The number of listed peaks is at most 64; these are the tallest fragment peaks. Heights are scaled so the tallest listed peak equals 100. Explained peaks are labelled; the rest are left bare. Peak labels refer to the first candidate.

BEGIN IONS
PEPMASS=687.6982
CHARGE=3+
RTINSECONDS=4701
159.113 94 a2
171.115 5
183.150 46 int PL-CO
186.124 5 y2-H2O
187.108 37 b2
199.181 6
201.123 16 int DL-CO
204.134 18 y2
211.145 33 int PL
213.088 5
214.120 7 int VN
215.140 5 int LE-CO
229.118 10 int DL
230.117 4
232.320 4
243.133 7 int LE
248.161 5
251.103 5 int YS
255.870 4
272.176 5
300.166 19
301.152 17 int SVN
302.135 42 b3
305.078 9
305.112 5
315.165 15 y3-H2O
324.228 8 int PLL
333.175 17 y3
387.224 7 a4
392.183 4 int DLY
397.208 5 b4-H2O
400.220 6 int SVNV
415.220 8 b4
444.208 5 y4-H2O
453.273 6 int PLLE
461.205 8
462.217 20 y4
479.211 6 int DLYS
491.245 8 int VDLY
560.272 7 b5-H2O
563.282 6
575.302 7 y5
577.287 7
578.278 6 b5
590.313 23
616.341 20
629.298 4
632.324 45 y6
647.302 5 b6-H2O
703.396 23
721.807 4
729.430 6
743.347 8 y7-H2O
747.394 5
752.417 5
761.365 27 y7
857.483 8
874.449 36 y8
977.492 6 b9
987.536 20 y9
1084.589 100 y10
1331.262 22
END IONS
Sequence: SVDLYSVNVPLLEGLEEGK (prob. 99%)
Modifications: none; Calculated mass: 2060.0678 Da; Error: +2.4 ppm; Explained intensity: 77%; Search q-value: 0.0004; From protein: Survival protein SurE-like phosphatase/nucleotidase domain-containing protein (SMACR_03377, A0A8S8ZWI1); Location: 211-229; Protein's organism: Sordaria macrospora; Measured neutral mass: 2060.073 Da; Stretches of unproven order: S1-V2, S6-V9, G18-K19

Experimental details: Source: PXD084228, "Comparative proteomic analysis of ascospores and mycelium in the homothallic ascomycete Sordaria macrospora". The material is from Sordaria macrospora. The sample: genotype: wild type; medium: SWG medium. Proteolysis was carried out with trypsin. Tandem mass spectra were obtained on Q Exactive HF by means of HCD fragmentation.